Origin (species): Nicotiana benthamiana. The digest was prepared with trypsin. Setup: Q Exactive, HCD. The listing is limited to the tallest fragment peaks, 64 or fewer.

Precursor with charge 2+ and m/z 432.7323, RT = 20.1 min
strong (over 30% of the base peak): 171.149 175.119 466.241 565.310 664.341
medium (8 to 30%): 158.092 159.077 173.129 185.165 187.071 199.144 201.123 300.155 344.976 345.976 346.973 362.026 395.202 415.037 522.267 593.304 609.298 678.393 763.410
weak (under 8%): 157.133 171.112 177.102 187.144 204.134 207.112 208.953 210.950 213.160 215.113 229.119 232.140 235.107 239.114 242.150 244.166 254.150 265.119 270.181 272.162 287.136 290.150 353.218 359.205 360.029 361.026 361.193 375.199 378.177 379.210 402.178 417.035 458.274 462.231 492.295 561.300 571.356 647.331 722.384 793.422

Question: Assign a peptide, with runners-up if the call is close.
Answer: ADLVAYGR (high, 99%)

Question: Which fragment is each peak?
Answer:
m/z 466.241: y4
m/z 565.310: y5
m/z 175.119: y1
m/z 300.155: b3
m/z 678.393: y6
m/z 395.202: y3
m/z 187.071: b2
m/z 158.092: y1-17
m/z 159.077: a2
m/z 378.177: y3-17
m/z 215.113: y2-17
m/z 793.422: y7
m/z 272.162: a3
m/z 232.140: y2
Another precursor seems to contribute: VVAAFAER (2+, m/z 431.74): b2 199.144, b3 270.181, y3 375.199, y4 522.267, y5 593.304, y6 664.341, y7 763.410